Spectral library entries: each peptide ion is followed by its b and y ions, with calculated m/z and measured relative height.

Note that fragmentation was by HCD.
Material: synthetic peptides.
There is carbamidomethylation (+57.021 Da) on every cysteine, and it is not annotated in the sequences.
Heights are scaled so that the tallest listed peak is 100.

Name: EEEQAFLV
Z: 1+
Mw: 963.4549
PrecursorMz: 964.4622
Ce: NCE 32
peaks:
231.170 <16> (y2),
259.092 <79> (b2),
388.135 <31> (b3),
516.194 <31> (b4),
587.231 <100> (b5),
734.299 <29> (b6)

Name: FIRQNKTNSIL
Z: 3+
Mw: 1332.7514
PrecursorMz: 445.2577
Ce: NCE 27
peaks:
132.102 <100> (y1),
245.186 <4> (y2),
261.160 <7> (b2),
330.185 <4> (b5(2+)),
417.261 <9> (b3),
501.778 <15> (b8(2+)),
545.294 <94> (b9(2+)),
601.836 <22> (b10(2+)),
659.362 <24> (b5),
787.457 <12> (b6),
888.505 <4> (b7)

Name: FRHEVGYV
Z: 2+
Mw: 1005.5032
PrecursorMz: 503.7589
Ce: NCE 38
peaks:
118.086 <32> (y1),
281.150 <19> (y2),
285.643 <44> (b4(2+)),
304.177 <38> (b2),
335.177 <10> (b5(2+)),
363.688 <32> (b6(2+)),
441.236 <51> (b3),
570.278 <97> (b4),
669.347 <19> (b5),
726.368 <100> (b6),
889.432 <10> (b7)

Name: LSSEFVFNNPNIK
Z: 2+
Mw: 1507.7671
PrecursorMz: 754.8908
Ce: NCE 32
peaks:
147.113 <22> (y1),
201.123 <29> (b2),
260.197 <16> (y2),
288.155 <3> (b3),
374.240 <9> (y3),
417.198 <12> (b4),
423.727 <1> (y7(2+)),
471.293 <100> (y4),
546.795 <1> (y9(2+)),
564.266 <8> (b5),
585.336 <29> (y5),
663.335 <3> (b6),
698.349 <1> (y12(2+)),
699.378 <32> (y6),
810.403 <1> (b7),
846.447 <98> (y7),
924.446 <1> (b8),
945.515 <55> (y8),
1038.489 <2> (b9),
1092.584 <37> (y9),
1221.626 <8> (y10),
1308.658 <10> (y11),
1395.690 <6> (y12)

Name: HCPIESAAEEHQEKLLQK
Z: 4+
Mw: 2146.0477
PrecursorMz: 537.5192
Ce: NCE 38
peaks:
147.113 <33> (y1),
254.620 <3> (b4(2+)),
275.171 <15> (y2),
298.097 <100> (b2),
388.255 <13> (y3),
395.150 <7> (b3),
501.340 <6> (y4),
508.234 <43> (b4),
512.301 <17> (y8(2+)),
576.822 <7> (y9(2+)),
629.434 <7> (y5),
637.276 <17> (b5),
641.344 <11> (y10(2+)),
676.862 <21> (y11(2+)),
712.381 <21> (y12(2+)),
724.308 <12> (b6),
755.897 <15> (y13(2+)),
758.477 <5> (y6),
795.345 <7> (b7),
820.418 <5> (y14(2+)),
886.536 <10> (y7),
1023.595 <7> (y8)

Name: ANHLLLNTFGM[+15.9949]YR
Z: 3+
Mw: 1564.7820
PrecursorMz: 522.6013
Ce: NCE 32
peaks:
175.119 <10> (y1),
186.087 <3> (b2),
271.623 <1> (y4(2+)),
323.146 <21> (b3),
338.182 <12> (y2),
345.157 <10> (y5(2+)),
395.681 <2> (y6(2+)),
436.230 <33> (b4),
439.248 <3> (b8(2+)),
485.218 <8> (y3),
542.239 <100> (y4),
549.314 <49> (b5),
662.398 <22> (b6),
689.308 <40> (y5),
776.441 <10> (b7),
790.355 <12> (y6),
877.489 <5> (b8),
904.398 <4> (y7)

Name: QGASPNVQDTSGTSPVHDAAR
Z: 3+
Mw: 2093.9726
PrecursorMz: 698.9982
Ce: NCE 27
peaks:
175.119 <8> (y1),
186.087 <13> (b2),
257.124 <18> (b3),
285.143 <3> (y5(2+)),
317.193 <10> (y3),
344.156 <13> (b4),
383.204 <18> (y7(2+)),
426.720 <8> (y8(2+)),
432.220 <10> (y4),
505.754 <8> (y10(2+)),
549.270 <10> (y11(2+)),
569.279 <18> (y5),
599.794 <21> (y12(2+)),
654.321 <3> (b7),
657.308 <18> (y13(2+)),
721.337 <36> (y14(2+)),
765.400 <41> (y7),
770.871 <21> (y15(2+)),
827.893 <13> (y16(2+)),
852.432 <15> (y8),
876.419 <100> (y17(2+)),
919.935 <26> (y18(2+)),
953.480 <3> (y9),
955.454 <10> (y19(2+)),
983.964 <10> (y20(2+)),
1010.501 <13> (y10),
1097.533 <13> (y11),
1198.581 <8> (y12),
1313.608 <8> (y13)

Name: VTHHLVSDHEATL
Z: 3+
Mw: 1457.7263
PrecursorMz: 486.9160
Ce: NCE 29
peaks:
132.102 <89> (y1),
201.123 <31> (b2),
233.150 <50> (y2),
238.124 <5> (b4(2+)),
294.666 <18> (b5(2+)),
338.182 <21> (b3),
344.200 <13> (b6(2+)),
433.229 <4> (y4),
475.241 <32> (b4),
513.759 <61> (b9(2+)),
561.283 <12> (y10(2+)),
570.288 <8> (y5),
578.281 <95> (b10(2+)),
588.325 <37> (b5),
613.799 <100> (b11(2+)),
629.812 <25> (y11(2+)),
664.323 <41> (b12(2+)),
680.336 <35> (y12(2+)),
687.394 <12> (b6),
772.347 <27> (y7),
871.416 <15> (y8),
889.453 <24> (b8),
984.500 <6> (y9),
1026.512 <4> (b9),
1121.559 <8> (y10)

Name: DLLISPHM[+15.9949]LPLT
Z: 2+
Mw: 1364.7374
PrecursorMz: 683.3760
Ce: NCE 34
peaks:
120.066 <8> (y1),
229.118 <100> (b2),
233.150 <2> (y2),
330.202 <15> (y3),
342.202 <51> (b3),
443.286 <2> (y4),
455.286 <3> (b4),
727.381 <7> (y6),
824.433 <5> (y7),
911.466 <6> (y8),
923.466 <2> (b8),
1024.550 <3> (y9),
1036.550 <3> (b9)

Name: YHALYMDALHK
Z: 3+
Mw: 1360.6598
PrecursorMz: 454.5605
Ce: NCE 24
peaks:
147.113 <13> (y1),
234.650 <20> (y4(2+)),
284.172 <17> (y2),
292.164 <14> (y5(2+)),
301.130 <50> (b2),
357.684 <19> (y6(2+)),
372.167 <29> (b3),
397.256 <19> (y3),
439.215 <11> (y7(2+)),
468.293 <32> (y4),
485.251 <46> (b4),
531.276 <35> (y9(2+)),
583.320 <100> (y5),
599.805 <22> (y10(2+)),
648.314 <80> (b5),
714.360 <34> (y6),
779.354 <9> (b6),
877.424 <14> (y7),
894.381 <11> (b7)

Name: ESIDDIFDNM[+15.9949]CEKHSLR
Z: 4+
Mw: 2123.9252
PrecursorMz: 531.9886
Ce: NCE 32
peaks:
175.119 <8> (y1),
217.082 <4> (b2),
256.651 <2> (y4(2+)),
288.203 <2> (y2),
320.698 <1> (y5(2+)),
375.235 <10> (y3),
397.518 <3> (y9(3+)),
435.861 <3> (y10(3+)),
465.235 <5> (y7(2+)),
484.883 <24> (y11(3+)),
512.294 <16> (y4),
522.578 <9> (y12(3+)),
538.752 <7> (y8(2+)),
560.220 <5> (b5),
560.920 <3> (y13(3+)),
595.774 <30> (y9(2+)),
599.263 <7> (y14(3+)),
613.250 <2> (b15(3+)),
640.389 <6> (y5),
653.287 <62> (y10(2+)),
726.822 <100> (y11(2+)),
769.432 <3> (y6),
783.364 <11> (y12(2+)),
840.877 <5> (y13(2+)),
898.391 <6> (y14(2+)),
929.462 <3> (y7)

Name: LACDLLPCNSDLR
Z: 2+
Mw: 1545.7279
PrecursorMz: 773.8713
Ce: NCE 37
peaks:
175.119 <10> (y1),
185.128 <6> (b2),
288.203 <42> (y2),
345.159 <4> (b3),
403.230 <2> (y3),
431.198 <2> (y7(2+)),
460.186 <14> (b4),
490.262 <2> (y4),
573.270 <5> (b5),
604.305 <3> (y5),
764.336 <4> (y6),
861.388 <100> (y7),
974.472 <17> (y8),
1087.556 <8> (y9),
1202.583 <7> (y10),
1362.614 <2> (y11)

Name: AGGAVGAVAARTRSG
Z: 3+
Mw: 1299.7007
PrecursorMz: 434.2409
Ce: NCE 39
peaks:
129.066 <36> (b2),
163.071 <3> (y2),
186.087 <59> (b3),
257.124 <14> (b4),
319.172 <3> (y3),
324.183 <2> (y6(2+)),
356.193 <3> (b5),
359.701 <3> (y7(2+)),
409.236 <7> (y8(2+)),
413.214 <2> (b6),
420.220 <7> (y4),
444.754 <13> (y9(2+)),
473.265 <100> (y10(2+)),
522.799 <49> (y11(2+)),
558.318 <11> (y12(2+)),
586.828 <20> (y13(2+)),
615.339 <29> (y14(2+)),
647.358 <2> (y6),
718.395 <4> (y7),
817.464 <1> (y8),
888.501 <1> (y9),
945.522 <5> (y10)